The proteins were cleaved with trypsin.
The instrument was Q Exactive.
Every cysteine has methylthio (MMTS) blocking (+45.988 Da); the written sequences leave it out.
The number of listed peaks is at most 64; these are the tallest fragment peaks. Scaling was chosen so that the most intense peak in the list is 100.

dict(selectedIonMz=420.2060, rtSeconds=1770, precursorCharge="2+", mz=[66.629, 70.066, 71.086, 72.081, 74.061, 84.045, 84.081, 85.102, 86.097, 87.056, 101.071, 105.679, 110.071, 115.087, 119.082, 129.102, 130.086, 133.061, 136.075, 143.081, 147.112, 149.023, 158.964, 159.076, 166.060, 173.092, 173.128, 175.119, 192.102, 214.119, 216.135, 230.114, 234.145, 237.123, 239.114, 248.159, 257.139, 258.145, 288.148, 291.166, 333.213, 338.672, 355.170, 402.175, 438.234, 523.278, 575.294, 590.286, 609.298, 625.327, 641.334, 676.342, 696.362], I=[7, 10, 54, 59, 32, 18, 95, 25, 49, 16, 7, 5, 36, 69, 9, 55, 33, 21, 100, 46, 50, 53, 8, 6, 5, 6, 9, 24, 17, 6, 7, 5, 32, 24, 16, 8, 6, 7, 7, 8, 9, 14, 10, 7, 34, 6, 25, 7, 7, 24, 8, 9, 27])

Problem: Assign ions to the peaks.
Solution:
immonium T: 74.061
immonium K-NH3: 84.081
immonium H: 110.071
y1-H2O: 129.102
y1-NH3: 130.086
immonium Y: 136.075
y1: 147.112
y2-H2O: 216.135
y2: 234.145
a2: 237.123
y5^2+: 288.148
y3: 291.166
y6^2+: 338.672
b3: 402.175
y4: 438.234
y5: 575.294
y6: 676.342

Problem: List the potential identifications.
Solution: YTHFGSK, 99%

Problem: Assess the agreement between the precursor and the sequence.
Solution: By calculation the m/z is 420.2060, which means an error of +0.1 ppm.